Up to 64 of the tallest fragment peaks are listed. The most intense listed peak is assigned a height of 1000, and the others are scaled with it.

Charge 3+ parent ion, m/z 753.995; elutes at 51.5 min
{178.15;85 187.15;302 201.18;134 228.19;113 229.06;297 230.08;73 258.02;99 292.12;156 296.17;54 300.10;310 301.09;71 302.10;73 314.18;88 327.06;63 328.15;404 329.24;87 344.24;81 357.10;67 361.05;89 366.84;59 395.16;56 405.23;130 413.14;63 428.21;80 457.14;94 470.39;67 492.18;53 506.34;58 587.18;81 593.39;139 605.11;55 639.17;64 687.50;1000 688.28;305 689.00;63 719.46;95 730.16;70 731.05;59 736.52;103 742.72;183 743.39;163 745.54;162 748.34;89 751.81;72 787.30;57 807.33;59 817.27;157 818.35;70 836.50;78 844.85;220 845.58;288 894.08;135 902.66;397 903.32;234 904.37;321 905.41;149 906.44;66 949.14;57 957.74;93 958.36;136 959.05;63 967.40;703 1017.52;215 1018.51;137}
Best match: [Acetyl]-ADVEDGEEPC[Carbamidomethyl]VLSSHSGSAGSK 99%
Formula: C90H142N26O40S
Intensity explained: 52%
Bond coverage: 11 of 21
Precursor neutral mass: 2258.963 Da
Fragment annotation: 229.06: b2, 300.10: a3, 328.15: b3, 344.24: y4-18, 457.14: b4, 506.34: y6, 593.39: y7, 687.50: y14(2+), 748.34: precursor-18(3+), 751.81: y15(2+), 807.33: y16-18(2+), 817.27: y9, 818.35: y9 M+1, 844.85: y17(2+), 902.66: y18(2+), 904.37: y10, 905.41: y10 M+1, 967.40: y19(2+), 1017.52: y11, 1018.51: y11 M+1

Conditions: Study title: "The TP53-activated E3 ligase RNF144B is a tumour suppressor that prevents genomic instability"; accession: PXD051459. The sample analysed here came from Mus musculus. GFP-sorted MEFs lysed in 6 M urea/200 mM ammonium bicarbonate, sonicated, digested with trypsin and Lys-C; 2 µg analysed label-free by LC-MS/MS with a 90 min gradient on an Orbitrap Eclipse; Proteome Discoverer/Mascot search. Sample details: material: oncogene-expressing (E1A, HRas G12V) mouse embryonic fibroblasts; genotype: control shRNA (Renilla); medium: DMEM with 10% FBS. Enzyme: trypsin. Acquisition: HCD on Orbitrap Eclipse. Expect fragment mass errors of up to 0.5 m/z.